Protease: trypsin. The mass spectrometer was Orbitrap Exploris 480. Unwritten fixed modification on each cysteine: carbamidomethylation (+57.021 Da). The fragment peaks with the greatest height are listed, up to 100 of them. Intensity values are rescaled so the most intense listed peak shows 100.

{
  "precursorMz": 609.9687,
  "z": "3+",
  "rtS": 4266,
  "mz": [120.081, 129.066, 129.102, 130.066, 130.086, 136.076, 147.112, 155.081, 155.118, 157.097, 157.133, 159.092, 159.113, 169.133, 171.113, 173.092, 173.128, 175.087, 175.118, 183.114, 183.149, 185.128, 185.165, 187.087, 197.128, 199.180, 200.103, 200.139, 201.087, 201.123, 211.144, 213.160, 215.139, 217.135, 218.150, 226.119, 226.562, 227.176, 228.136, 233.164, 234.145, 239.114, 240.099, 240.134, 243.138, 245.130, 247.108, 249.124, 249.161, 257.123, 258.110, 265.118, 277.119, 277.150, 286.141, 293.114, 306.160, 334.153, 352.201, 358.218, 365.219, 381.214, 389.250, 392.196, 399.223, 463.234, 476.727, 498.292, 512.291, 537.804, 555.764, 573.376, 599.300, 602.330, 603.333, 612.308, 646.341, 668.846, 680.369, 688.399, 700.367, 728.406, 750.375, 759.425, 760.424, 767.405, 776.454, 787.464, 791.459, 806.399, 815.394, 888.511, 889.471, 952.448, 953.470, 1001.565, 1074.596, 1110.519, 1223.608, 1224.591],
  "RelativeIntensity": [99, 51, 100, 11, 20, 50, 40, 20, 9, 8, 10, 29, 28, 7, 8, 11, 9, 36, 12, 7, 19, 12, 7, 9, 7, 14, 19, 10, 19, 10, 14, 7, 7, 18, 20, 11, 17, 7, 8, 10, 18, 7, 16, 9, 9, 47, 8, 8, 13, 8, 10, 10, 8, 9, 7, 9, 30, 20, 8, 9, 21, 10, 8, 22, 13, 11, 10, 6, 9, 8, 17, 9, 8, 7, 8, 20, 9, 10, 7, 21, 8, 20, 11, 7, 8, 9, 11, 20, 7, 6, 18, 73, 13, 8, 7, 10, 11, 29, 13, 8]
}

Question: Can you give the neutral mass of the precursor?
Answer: The neutral mass is 1826.884 Da, from (m/z − 1.00728) × 3.

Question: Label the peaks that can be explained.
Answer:
m/z 147.11: y1
m/z 234.15: y2
m/z 381.21: y3
m/z 277.15: y5^2+
m/z 700.37: y6
m/z 815.39: y7
m/z 952.45: y8
m/z 476.73: y8^2+
m/z 1110.52: y10
m/z 555.76: y10^2+
m/z 1223.61: y11
m/z 612.31: y11^2+
m/z 668.85: y12^2+
m/z 750.38: y13^2+
m/z 129.07: b2
m/z 200.10: b3
m/z 129.10: y1-H2O
m/z 130.09: y1-NH3
m/z 240.10: internal-GAE-H2O
m/z 258.11: internal-GAE
m/z 120.08: imm F
m/z 136.08: imm Y

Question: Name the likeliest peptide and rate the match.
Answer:
#1 AGAEYLIGTHDFTAFSK | 0.99

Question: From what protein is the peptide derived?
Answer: tRNA pseudouridine synthase A (truA, H9UAR9), residues 143 to 159.